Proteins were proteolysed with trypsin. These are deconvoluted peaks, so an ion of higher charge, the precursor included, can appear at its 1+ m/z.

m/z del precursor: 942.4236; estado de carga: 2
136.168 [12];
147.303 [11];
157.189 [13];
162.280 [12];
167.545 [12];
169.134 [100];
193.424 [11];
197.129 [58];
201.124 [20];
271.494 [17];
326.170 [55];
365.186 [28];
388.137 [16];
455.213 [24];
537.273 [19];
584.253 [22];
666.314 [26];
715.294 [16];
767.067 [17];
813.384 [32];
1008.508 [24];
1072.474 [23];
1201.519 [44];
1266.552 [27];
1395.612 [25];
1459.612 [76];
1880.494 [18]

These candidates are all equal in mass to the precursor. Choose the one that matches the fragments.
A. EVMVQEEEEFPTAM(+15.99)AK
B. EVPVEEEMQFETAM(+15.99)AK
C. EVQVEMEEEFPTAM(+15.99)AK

Choice B, EVPVEEEMQFETAM(+15.99)AK.

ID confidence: 99%
Annotation:
m/z 365.186: y3
m/z 537.273: y5
m/z 666.314: y6
m/z 813.384: y7
m/z 1072.474: y9
m/z 1201.519: y10
m/z 1459.612: y12
m/z 326.170: b3
m/z 1395.612: y12-64
m/z 201.124: a2
m/z 169.134: int VP-28
m/z 197.129: int VP
m/z 388.137: int EEE
m/z 455.213: int PVEE
m/z 715.294: int PVEEEM